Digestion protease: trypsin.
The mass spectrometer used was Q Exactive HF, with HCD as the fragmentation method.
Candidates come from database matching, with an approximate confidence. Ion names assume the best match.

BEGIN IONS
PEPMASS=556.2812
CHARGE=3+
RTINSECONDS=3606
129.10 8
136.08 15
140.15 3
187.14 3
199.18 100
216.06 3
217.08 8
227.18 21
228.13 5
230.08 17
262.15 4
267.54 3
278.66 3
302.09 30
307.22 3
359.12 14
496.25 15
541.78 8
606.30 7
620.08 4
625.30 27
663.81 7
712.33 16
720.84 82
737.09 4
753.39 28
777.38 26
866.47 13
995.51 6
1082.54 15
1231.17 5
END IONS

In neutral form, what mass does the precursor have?
Multiplying (m/z − 1.00728) by 3 gives a neutral mass of 1665.822 Da.

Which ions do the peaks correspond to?
* 262.15 = y(2)
* 496.25 = y(4)
* 625.30 = y(5)
* 753.39 = y(6)
* 866.47 = y(7)
* 995.51 = y(8)
* 1082.54 = y(9)
* 541.78 = y(9)^2
* 606.30 = y(10)^2
* 663.81 = y(11)^2
* 720.84 = y(12)^2
* 777.38 = y(13)^2
* 227.18 = b(2)
* 712.33 = y(12)-17^2
* 199.18 = a(2)
* 217.08 = ES internal
* 228.13 = IN internal
* 230.08 = ND internal
* 359.12 = NDE internal

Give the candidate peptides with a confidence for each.
- IINDESEIKESFSR: 0.99

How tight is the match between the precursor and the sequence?
The calculated value is m/z 556.2809, and the resulting error is +0.5 ppm.

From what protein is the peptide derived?
Pyruvate carboxylase (BSQ49_07335, A0A3Q8CDK1, Liquorilactobacillus hordei), residues 170 to 183.

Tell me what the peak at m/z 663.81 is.
The ion observed at m/z 663.81 is y(11)^2. It represents the last 11 residues (DESEIKESFSR), charge 2+.

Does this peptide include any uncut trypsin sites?
The chain stayed uncut after K9, which makes 1.